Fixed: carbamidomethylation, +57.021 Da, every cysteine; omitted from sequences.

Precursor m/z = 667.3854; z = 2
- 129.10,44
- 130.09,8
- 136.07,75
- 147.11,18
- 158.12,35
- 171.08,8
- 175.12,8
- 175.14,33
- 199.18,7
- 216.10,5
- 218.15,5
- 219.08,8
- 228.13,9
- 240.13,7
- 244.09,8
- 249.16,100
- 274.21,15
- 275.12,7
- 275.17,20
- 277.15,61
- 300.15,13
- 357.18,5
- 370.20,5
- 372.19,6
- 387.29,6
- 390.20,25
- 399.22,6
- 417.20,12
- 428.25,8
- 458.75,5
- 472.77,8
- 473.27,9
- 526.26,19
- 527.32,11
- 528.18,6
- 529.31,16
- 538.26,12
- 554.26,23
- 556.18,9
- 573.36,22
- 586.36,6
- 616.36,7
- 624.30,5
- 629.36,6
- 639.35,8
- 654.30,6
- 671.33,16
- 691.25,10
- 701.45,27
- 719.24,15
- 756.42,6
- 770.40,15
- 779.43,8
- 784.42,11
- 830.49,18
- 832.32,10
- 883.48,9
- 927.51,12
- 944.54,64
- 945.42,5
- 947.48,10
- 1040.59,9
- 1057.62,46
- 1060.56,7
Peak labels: no ion series assigned
Candidates: unassigned
Measured neutral mass: 1332.756 Da

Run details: The sample under study is from Flavobacterium johnsoniae UW101. Sample conditions: strain: UW101; material: soluble fraction; extract: SDS-PAGE gel bands, trypsin digest. The proteins had been digested by trypsin. Data acquired on Orbitrap Fusion Lumos.